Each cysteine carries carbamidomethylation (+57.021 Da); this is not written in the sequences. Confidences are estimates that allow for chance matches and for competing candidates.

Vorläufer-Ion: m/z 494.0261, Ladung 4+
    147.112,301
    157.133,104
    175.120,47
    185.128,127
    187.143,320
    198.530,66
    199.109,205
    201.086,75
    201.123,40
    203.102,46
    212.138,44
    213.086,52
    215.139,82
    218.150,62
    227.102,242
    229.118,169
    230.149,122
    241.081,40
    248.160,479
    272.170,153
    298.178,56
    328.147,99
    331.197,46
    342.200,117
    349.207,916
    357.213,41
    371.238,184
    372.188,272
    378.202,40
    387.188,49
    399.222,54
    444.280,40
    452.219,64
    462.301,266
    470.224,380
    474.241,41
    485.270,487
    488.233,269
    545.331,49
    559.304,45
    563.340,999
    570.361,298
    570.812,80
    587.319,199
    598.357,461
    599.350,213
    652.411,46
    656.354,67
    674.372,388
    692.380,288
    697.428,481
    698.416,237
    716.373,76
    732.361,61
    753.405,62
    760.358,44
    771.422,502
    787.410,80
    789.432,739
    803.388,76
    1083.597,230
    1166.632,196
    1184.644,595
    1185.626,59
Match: AGKDLLVKEETPETITTK
Estimated probability: 99%
Other possibilities: -
Error: +1.2 ppm | Explained intensity: 77% | Organism: Sordaria macrospora | Stretches of unproven order: A1-D4, K8-E10
Peak assignments:
- y1, 147.112
- internal TI-CO, 187.143
- internal TP, 199.109
- internal DL-CO, 201.123
- internal TT, 203.102
- internal TI, 215.139
- internal PE, 227.102
- internal DL, 229.118
- y2-H2O, 230.149
- y2, 248.160
- internal ETP, 328.147
- y3-H2O, 331.197
- internal DLL, 342.200
- y3, 349.207
- internal KDL, 357.213
- b4, 372.188
- internal KEE, 387.188
- y4-H2O, 444.280
- y4, 462.301
- b5, 485.270
- internal KEET, 488.233
- y5-H2O, 545.331
- y5, 563.340
- a6, 570.361
- b6, 598.357
- y6-H2O, 674.372
- y6, 692.380
- b7, 697.428
- y7-H2O, 771.422
- y7, 789.432
- b10, 1083.597
- b11-H2O, 1166.632
- b11, 1184.644

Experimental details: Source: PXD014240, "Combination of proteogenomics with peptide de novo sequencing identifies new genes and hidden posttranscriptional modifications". The sample under study is from Sordaria macrospora. Recorded for this sample: strain: R19027 (wild type); genotype: wild type; genome: PRJNA391581; material: mycelium; time: 7 days; medium: BMM liquid medium; method: trypsin digestion, pH 8. The protease used was trypsin.